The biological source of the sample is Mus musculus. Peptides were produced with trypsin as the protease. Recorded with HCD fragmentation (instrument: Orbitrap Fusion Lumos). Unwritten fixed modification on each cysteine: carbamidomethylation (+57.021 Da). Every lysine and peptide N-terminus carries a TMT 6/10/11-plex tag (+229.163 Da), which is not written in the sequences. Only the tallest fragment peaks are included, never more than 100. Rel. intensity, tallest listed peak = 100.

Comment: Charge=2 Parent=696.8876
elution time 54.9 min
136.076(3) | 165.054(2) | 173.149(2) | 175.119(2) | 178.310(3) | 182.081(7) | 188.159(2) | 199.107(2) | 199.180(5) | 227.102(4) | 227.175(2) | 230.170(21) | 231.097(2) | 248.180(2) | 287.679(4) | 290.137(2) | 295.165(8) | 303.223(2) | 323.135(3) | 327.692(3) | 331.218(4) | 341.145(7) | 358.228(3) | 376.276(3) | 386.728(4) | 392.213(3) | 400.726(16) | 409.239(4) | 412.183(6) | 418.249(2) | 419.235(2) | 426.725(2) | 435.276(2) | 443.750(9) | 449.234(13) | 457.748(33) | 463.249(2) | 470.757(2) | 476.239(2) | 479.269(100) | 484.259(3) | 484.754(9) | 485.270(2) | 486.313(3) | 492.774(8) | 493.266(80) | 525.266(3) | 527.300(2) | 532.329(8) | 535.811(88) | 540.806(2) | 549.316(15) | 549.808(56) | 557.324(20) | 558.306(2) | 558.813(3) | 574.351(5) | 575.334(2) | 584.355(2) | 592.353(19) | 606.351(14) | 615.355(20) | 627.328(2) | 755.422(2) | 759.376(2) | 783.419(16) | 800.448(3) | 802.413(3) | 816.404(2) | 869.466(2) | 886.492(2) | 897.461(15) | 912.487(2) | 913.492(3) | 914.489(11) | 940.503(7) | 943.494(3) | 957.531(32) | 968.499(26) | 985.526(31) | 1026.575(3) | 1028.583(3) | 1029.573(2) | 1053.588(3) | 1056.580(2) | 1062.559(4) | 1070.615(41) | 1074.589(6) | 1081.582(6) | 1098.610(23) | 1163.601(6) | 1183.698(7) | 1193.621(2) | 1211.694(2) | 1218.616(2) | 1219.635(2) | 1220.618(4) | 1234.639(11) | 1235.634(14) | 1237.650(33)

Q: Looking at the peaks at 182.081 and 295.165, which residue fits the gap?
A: Difference 113.084, in line with leucine or isoleucine (L/I) (residue mass 113.084).

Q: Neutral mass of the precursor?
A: That works out to 1391.761 Da: (m/z − 1.00728) × 2.

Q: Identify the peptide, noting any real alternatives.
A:
#1 TSRPENAIIY [99%]

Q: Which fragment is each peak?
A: imm Y = 136.076, y1 = 182.081, int PE-CO = 199.107, int II-CO = 199.180, int PE = 227.102, int II = 227.175, cleaved tag = 230.170, y2 = 295.165, a1 = 303.223, int PEN-H2O = 323.135, b1 = 331.218, int PEN = 341.145, b5-NH3^2 = 392.213, b5^2 = 400.726, int PENA = 412.183, b2 = 418.249, b6-NH3^2 = 449.234, b6^2 = 457.748, b7-H2O^2 = 484.259, b7-NH3^2 = 484.754, b7^2 = 493.266, int PENAI = 525.266, b8-H2O^2 = 540.806, b8^2 = 549.808, b3-NH3 = 557.324, b3 = 574.351, b9^2 = 606.351, b5-NH3 = 783.419, b5 = 800.448, a6 = 886.492, b6-NH3 = 897.461, b6 = 914.489, a7 = 957.531, b7-NH3 = 968.499, b7 = 985.526, y9 = 1062.559, a8 = 1070.615, b8-NH3 = 1081.582, b8 = 1098.610, a9 = 1183.698, b9 = 1211.694

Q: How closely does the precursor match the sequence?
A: We calculate m/z 696.8879, so the error is -0.4 ppm.

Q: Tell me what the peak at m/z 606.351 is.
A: m/z 606.351 is due to b9^2, that is, the first 9 residues (TSRPENAII), charge 2+.

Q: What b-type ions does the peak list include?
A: b1, b2, b3, b5, b6, b7, b8 and b9.

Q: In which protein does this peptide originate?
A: Transketolase (Tkt, P40142), residues 472 to 481.